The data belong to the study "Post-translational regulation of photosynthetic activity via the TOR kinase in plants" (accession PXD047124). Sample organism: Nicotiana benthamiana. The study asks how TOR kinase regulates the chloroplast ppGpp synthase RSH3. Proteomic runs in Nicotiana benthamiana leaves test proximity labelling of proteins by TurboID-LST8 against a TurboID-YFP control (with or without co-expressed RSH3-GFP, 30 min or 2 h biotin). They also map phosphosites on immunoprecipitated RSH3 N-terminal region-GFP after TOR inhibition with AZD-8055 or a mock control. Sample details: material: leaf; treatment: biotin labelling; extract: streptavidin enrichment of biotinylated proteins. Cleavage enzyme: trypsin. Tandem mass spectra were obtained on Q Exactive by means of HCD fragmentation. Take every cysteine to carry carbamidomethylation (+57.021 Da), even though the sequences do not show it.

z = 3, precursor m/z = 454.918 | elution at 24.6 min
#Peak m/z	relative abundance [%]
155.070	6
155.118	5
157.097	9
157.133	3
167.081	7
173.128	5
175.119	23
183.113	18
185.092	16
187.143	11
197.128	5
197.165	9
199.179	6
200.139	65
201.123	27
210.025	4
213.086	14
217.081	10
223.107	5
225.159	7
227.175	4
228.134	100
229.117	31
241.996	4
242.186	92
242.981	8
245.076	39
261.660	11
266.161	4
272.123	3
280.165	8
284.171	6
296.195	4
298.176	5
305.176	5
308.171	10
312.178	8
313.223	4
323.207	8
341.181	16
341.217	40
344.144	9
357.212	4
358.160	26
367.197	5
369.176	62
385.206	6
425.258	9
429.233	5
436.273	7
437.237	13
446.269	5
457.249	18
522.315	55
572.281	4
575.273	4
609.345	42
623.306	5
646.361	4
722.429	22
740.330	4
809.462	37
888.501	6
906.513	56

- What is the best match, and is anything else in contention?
  IDEVPSLSPLHR
Confidence: firm, 99%

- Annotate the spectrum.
  y1 175.119
a2 201.123
b2 229.117
y4++ 261.660
int(PSL-H2O) 280.165
int(PSL) 298.176
y5++ 305.176
y2 312.178
int(DEV) 344.144
b3 358.160
int(PSLS) 385.206
y3 425.258
y4 522.315
y5 609.345
b6-H2O 623.306
y6 722.429
y7 809.462
y8-H2O 888.501
y8 906.513

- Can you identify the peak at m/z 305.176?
  At m/z 305.176: y5++, corresponding to the last 5 residues (SPLHR), charge 2+.

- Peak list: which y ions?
  y1, y2, y3, y4, y5, y6, y7 and y8.

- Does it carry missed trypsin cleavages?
  Missed cleavages: none.